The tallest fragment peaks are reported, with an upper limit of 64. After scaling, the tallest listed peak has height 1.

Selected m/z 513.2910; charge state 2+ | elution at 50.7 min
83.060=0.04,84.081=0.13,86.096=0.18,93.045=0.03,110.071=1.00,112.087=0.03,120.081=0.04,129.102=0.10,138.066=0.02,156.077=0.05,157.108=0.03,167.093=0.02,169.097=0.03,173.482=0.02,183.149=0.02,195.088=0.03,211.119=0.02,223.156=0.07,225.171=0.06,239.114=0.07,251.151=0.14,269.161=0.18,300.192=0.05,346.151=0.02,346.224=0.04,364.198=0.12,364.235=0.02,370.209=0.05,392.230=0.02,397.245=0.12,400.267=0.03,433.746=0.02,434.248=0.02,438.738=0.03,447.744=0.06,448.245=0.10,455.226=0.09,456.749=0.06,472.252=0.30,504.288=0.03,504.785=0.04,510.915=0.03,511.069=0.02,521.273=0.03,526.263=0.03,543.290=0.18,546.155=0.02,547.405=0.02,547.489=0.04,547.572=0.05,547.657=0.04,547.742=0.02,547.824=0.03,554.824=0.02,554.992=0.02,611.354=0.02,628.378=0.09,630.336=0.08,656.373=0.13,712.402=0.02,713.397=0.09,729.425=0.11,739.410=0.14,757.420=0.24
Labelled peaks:
86.096 → immonium L/I
110.071 → immonium H
112.087 → immonium R-17
211.119 → int. TH-28
239.114 → int. TH
269.161 → y2
370.209 → y3
438.738 → b8-18^2+
447.744 → b8^2+
455.226 → b4-17
472.252 → b4
504.288 → prec-18^2+
526.263 → b5-17
543.290 → b5
628.378 → a6
656.373 → b6
729.425 → a7
739.410 → b7-18
757.420 → b7
Putative IDs:
#1 RISDAITHL (confident)
Mods: none
Molecular formula: C44H76N14O14
Monoisotopic mass: 1024.5665 Da
Precursor error: +0.9 ppm
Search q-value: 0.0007
Species: Homo sapiens
Order not fixed by the main ion series: R1-D4
Probably mixed in: HLLHEPPAL (2+, m/z 513.79): b2 251.151, y3 300.192, b3 364.235, y4 397.245, b5 630.336

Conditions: The sample analysed here came from Homo sapiens. Sample conditions: run type: fraction series; strain: SK-N-MC expressing HLA-A*02:01; material: cells; health: Ewing sarcoma; treatment: interferon gamma; dose: 100 IU/mL; time: 24 h; extract: HLA class I peptides (bb7.2 immunoprecipitation); fraction: 9. Proteolytic digestion was not part of the sample preparation. Measured on Orbitrap Fusion (HCD).